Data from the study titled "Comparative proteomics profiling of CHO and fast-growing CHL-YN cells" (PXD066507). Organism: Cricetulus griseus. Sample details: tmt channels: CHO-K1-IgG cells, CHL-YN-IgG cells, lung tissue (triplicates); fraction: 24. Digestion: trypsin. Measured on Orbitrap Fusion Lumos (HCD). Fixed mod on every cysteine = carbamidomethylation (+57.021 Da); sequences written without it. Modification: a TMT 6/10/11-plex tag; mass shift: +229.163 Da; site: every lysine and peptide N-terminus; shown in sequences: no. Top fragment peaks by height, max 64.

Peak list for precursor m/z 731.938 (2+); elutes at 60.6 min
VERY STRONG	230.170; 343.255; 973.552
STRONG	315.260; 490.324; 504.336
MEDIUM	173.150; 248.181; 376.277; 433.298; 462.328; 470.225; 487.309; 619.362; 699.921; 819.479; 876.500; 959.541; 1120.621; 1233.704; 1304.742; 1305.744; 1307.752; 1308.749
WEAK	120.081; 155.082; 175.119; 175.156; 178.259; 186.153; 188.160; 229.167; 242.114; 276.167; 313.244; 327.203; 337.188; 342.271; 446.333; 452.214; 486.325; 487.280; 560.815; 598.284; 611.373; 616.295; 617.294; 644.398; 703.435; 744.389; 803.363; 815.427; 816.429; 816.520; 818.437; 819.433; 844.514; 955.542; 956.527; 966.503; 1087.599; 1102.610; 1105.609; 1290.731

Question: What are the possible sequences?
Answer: LFPGSLDQK
Conf.: confident

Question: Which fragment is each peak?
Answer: 376.277 y_1 | 504.336 y_2 | 619.362 y_3 | 819.479 y_5 | 876.500 y_6 | 973.552 y_7 | 487.280 y_7++ | 1120.621 y_8 | 560.815 y_8++ | 343.255 b_1 | 490.324 b_2 | 644.398 b_4 | 844.514 b_6 | 959.541 b_7 | 1087.599 b_8 | 486.325 y_2-H2O | 487.309 y_2-NH3 | 955.542 y_7-H2O | 956.527 y_7-NH3 | 1102.610 y_8-H2O | 315.260 a_1 | 462.328 a_2 | 816.520 a_6 | 155.082 internal PG | 242.114 internal PGS | 470.225 internal PGSLD | 598.284 internal PGSLDQ | 120.081 immonium F | 230.170 intact tag

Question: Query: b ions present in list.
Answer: b1, b2, b4, b6, b7 and b8.

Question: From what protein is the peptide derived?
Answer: Calreticulin (CALR, Q8K3H7), residues 112 to 120 (shared; other genes: 1).